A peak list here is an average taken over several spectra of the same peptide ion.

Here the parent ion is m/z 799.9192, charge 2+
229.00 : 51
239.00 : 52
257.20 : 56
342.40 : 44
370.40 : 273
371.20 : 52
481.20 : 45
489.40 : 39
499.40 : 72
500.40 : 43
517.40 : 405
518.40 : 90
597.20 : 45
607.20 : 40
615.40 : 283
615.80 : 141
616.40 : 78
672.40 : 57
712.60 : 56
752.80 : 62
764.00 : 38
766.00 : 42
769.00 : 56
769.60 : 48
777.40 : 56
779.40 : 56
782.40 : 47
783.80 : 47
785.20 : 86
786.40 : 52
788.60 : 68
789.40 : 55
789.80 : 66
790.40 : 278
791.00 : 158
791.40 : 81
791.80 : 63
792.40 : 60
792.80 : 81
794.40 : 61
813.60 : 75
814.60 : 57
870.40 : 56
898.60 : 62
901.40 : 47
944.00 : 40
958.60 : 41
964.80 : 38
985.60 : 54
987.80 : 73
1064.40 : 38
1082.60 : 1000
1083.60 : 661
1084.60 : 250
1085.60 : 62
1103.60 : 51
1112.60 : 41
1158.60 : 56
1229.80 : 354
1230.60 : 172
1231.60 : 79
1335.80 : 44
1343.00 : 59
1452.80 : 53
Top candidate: [+42.0106]-TLLFPTATDTSYVK
ID confidence: firm, 99%
Modified residues: acetylation on the N-terminus; Elemental formula: C74H115N15O24; Cleavages seen: 8 of 13
Interpreted peaks: 712.60 y6, 813.60 y7, 985.60 y9, 1082.60 y10, 1229.80 y11, 615.40 y11^2, 1343.00 y12, 257.20 b2, 370.40 b3, 517.40 b4, 1103.60 b10, 1452.80 b13, 499.40 b4-18, 1335.80 b12-18, 342.40 a3, 489.40 a4, 791.00 precursor-18^2, 371.20 b3 iso1, 518.40 b4 iso1, 1083.60 y10 iso1

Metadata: The sample is from Danio rerio. Precursors were fragmented using CID. Low-resolution MS/MS; allow 0.5 m/z on fragment masses.